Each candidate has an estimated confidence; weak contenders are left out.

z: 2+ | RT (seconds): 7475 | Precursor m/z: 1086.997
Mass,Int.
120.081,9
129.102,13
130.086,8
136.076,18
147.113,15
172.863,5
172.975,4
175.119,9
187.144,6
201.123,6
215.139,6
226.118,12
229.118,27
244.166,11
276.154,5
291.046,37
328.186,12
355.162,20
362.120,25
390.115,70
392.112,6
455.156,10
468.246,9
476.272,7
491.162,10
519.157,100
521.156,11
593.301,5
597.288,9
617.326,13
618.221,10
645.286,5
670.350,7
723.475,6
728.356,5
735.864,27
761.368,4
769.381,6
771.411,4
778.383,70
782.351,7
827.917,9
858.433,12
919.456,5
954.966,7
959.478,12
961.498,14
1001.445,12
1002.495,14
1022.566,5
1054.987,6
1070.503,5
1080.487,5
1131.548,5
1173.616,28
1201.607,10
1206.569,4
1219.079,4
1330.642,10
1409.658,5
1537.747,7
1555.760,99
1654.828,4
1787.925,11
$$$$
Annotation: 147.113 -> y1, 276.154 -> y2, 476.272 -> y4, 670.350 -> y6, 858.433 -> y8, 959.478 -> y9, 1201.607 -> y11, 1330.642 -> y12, 1555.760 -> y14, 778.383 -> y14++, 1654.828 -> y15, 827.917 -> y15++, 291.046 -> b2, 390.115 -> b3, 519.157 -> b4, 618.221 -> b5, 129.102 -> y1-H2O, 130.086 -> y1-NH3, 1070.503 -> y10-H2O, 1537.747 -> y14-H2O, 769.381 -> y14-H2O++, 455.156 -> b4-CH4SO, 362.120 -> a3, 491.162 -> a4, 1054.987 -> p-CH4SO++, 201.123 -> int SL, 226.118 -> int PQ, 229.118 -> int VE, 328.186 -> int VEV, 355.162 -> int PQE, 468.246 -> int PQEL, 597.288 -> int PQELE
Best hit: C[Pyro-carbamidomethyl]M[Oxidation]VEVPQELETSTGHSLEK
How sure: highly likely, 90%
Other contenders: none
Mods: cyclised carbamidomethylation on C1 and oxidation on M2 | Theoretical neutral mass: 2171.9715 Da | Matched intensity: 70% | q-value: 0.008 | Residues the ladder does not order: C1-M2, P6-Q7, L9-E10, S12-T13, G14-H15, S16-L17

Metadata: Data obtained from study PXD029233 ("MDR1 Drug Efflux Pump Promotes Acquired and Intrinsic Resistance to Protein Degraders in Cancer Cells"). Sample organism: Homo sapiens. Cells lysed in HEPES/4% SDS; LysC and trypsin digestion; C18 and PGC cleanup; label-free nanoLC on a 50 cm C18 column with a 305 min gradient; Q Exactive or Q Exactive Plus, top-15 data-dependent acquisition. Experimental condition: strain: SUM159; material: cancer cells; resistance: MZ1-resistant; extract: total proteome. The protein sample was treated with trypsin for digestion. Ions fragmented via HCD.